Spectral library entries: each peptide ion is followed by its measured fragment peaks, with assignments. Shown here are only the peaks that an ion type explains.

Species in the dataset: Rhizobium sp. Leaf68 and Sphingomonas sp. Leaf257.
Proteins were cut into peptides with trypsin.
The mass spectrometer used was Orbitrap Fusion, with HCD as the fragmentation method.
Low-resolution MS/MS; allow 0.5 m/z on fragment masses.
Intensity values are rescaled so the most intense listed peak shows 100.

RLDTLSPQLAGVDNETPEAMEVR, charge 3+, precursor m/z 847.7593
175.03 13 y1
242.12 33 a2
274.19 19 y2
403.16 16 y3
416.35 39 y7(2+)
456.32 34 b8(2+)
466.78 11 y8(2+)
486.20 10 b4
512.81 46 b9(2+)
534.36 13 y4
548.50 33 b10(2+)
576.97 37 b11(2+)
599.38 30 b5
605.20 23 y5
626.45 13 b12(2+)
686.41 71 b6
687.42 14 b6+i
805.41 13 b15(2+)
831.50 100 y7
832.59 30 y7+i
841.98 10 precursor-18(3+)
911.50 35 b8
912.53 10 b8+i
932.50 38 y8
933.35 12 y8+i
1024.72 15 b9
1061.60 9 y9
1095.68 18 b10
1096.69 10 b10+i
Chance of being right: 0.99

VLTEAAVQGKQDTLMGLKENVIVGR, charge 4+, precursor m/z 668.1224
175.16 5 y1
185.18 41 a2
213.15 20 b2
331.25 5 y3
425.29 4 b4-18
444.31 8 y4
608.54 11 y11(2+)
657.33 14 y6
658.36 5 y6+i
663.66 15 precursor-18(4+)
696.03 13 y19(3+)
715.42 6 y13(2+)
743.40 31 y21(3+)
786.46 33 y7
787.54 5 y7+i
820.10 100 y23(3+)
837.11 8 y15(2+)
857.76 14 y24(3+)
914.69 7 y8
929.71 20 y17(2+)
984.91 8 y18-18(2+) or y18-17(2+)
993.78 11 y18(2+)
1043.33 10 y19(2+)
1084.72 5 y10
Chance of being right: 0.99

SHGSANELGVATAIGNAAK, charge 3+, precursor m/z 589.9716
129.11 34 y1-18
147.08 12 y1
218.09 10 y2
225.16 13 b2
289.21 10 y3
369.22 9 b4
398.88 9 b8(2+)
403.18 10 y4
427.22 38 b9(2+)
440.16 9 b5
460.24 55 y5
461.35 13 y5+i
476.75 24 b10(2+)
512.55 18 b11(2+)
553.96 23 b12-18(2+)
573.42 67 y6
644.41 39 y7
645.36 13 y7+i
655.07 12 b14(2+)
665.17 10 y14(2+)
683.27 70 b7
684.41 13 b7+i
745.45 46 y8
746.46 14 y8+i
796.36 18 b8
816.51 61 y9
817.51 12 y9+i
853.44 100 b9
854.33 16 b9+i
952.48 20 b10
972.71 16 y11
Chance of being right: 0.99

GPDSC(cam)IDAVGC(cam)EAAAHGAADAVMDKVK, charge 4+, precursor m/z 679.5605
127.09 10 a2
129.13 10 y1-18
229.09 6 y2-17
246.14 9 y2
270.13 11 b3
357.18 12 b4
360.24 6 y6(2+)
374.26 12 y3
489.32 15 y4
517.19 6 b5
581.97 10 y17(3+)
601.10 10 y18(3+)
612.27 9 b6-18
620.41 38 y5
630.23 9 b6
634.04 6 y19(3+)
657.00 18 y13(2+)
692.50 22 y14(2+)
719.35 19 y6
727.75 29 y15(2+) or y22-18(3+)
745.38 20 b7
783.55 18 y16-18(2+)
790.47 11 y7
792.55 43 y16(2+)
798.30 10 b8-18
816.37 31 b8
817.39 8 b8+i
872.63 25 y17(2+)
892.17 12 y18-18(2+)
901.10 100 y18(2+)
915.40 7 b9
950.64 16 y19(2+)
963.62 8 b20(2+)
976.54 6 y9
985.97 8 y20(2+)
1043.67 11 y21(2+)
1104.59 11 y11
Chance of being right: 0.99

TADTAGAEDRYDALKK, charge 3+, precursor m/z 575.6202
129.11 40 y1-18
145.10 73 a2
147.07 11 y1
173.07 42 b2
270.14 10 b3-18
275.23 9 y2
288.14 11 b3
371.34 8 y3-17 or b4-18
459.32 13 y4
605.01 6 y10(2+)
633.41 37 y11(2+)
668.92 25 y12(2+)
719.47 36 y13(2+)
777.06 100 y14(2+)
812.54 20 y15(2+)
Chance of being right: 0.99